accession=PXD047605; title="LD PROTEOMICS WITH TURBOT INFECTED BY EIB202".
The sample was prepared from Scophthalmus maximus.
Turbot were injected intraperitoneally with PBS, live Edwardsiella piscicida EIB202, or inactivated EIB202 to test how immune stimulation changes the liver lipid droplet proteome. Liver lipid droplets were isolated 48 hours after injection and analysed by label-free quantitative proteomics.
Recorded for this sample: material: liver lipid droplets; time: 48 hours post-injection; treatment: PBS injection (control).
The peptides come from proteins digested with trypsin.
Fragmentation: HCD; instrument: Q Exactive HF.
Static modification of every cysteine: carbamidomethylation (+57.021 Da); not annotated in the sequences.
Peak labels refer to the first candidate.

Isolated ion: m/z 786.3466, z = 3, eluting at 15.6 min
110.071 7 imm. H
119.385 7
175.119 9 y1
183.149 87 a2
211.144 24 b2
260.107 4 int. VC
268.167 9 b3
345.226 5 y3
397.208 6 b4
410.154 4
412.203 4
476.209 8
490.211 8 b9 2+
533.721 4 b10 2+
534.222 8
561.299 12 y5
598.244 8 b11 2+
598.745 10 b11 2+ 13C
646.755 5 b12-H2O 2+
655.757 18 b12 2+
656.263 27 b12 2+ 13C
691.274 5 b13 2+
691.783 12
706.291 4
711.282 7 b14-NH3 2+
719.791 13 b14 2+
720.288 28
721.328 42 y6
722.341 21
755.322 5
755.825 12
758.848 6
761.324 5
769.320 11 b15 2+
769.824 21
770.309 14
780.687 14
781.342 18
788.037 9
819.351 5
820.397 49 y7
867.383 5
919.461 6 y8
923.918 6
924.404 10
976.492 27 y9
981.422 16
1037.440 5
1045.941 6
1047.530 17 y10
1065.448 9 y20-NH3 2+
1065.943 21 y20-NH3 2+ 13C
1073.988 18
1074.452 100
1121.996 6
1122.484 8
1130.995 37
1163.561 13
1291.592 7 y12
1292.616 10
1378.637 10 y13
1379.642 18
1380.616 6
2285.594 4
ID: PLGENNCGHSEDAGVVCSEAVR
Chance of being right: 99%
Modifications: only the fixed ones
Monoisotopic mass: 2356.0172 Da
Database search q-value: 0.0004
Residues whose order the peaks leave open: P1-L2, N5-H9, S18-E19, A20-V21